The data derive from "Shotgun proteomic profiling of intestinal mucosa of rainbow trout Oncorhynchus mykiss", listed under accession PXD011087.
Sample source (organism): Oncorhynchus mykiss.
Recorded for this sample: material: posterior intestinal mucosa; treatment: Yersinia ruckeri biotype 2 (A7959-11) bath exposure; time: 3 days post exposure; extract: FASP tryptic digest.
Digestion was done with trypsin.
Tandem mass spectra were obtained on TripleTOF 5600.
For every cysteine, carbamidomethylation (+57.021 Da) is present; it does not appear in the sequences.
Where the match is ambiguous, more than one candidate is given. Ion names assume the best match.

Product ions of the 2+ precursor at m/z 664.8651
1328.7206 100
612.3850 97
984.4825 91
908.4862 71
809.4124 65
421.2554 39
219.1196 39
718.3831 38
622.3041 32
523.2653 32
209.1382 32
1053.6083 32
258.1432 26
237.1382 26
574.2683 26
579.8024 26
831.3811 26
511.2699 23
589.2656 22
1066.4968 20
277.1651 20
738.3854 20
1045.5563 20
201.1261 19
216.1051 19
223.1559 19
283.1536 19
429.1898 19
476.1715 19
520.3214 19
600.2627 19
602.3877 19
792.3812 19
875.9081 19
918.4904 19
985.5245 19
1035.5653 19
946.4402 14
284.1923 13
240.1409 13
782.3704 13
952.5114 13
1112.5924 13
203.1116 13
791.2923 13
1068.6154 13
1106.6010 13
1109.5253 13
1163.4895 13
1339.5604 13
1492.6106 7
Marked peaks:
809.4124,y7
908.4862,y8 +V
523.2653,y9 2+ +H
579.8024,y10 2+ +L
284.1923,b3 +GIL
421.2554,b4 +H
520.3214,b5 +V
738.3854,b7 +MS
952.5114,b9 +TL
258.1432,y2-H2O
792.3812,y7-NH3
1035.5653,b10-H2O
Candidates:
#1 GILHVMSTLTEK, probability 99%
Chemical formula: C58H101N15O18S
Monoisotopic mass: 1327.7170 Da
Share of listed intensity explained: 27%
Bonds covered: 6 of 11
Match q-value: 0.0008
Observed mass: 1327.716 Da
Residues whose order the peaks leave open: G1-I2, M6-S7, T8-L9, T10-K12